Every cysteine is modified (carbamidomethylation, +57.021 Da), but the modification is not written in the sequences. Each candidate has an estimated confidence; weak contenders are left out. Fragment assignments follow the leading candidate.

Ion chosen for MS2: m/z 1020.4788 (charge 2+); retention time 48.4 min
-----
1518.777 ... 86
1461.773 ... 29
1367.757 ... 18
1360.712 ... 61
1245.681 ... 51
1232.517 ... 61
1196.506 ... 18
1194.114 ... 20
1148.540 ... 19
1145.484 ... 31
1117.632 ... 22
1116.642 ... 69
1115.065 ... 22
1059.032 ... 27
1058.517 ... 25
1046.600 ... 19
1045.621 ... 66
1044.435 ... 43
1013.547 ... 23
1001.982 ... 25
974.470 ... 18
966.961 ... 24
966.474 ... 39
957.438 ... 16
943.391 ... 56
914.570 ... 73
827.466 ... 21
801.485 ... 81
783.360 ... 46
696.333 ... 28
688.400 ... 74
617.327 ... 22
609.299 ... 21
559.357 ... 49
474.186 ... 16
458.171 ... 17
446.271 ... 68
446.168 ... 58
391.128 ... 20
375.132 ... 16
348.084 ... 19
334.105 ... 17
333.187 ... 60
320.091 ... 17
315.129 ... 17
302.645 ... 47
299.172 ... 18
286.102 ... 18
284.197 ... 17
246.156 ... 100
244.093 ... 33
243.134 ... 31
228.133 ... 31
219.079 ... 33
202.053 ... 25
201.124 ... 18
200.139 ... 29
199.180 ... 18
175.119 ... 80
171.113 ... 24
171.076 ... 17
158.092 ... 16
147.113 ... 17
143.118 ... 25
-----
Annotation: int. LG-CO (143.12); y1-NH3 (158.09); int. LG (171.11); y1 (175.12); b2 (219.08); int. IE (243.13); int. ILG (284.20); int. M[Oxidation]DG (320.09); y3 (333.19); b3 (334.11); b4 (391.13); y4 (446.27); b5-CH4SO (458.17); y5 (559.36); y6 (688.40); y7 (801.49); y8 (914.57); y9 (1045.62); y10 (1116.64); y11 (1245.68); y12 (1360.71); y13 (1461.77); y14 (1518.78)
Possible identities: {"AM[Oxidation]DGMGTDEAMIIEILGTR": "99%"}
Calculated monoisotopic mass: 2038.9373 Da; Cleavages seen: 16 of 18; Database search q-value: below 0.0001; Protein's organism: Echinococcus multilocularis; Order not fixed by the main ion series: A1-M2, G17-T18

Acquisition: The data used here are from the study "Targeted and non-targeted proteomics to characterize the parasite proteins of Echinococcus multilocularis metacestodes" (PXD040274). Organism of origin: Echinococcus multilocularis. Digestion protease: trypsin. The experiment used HCD for fragmentation.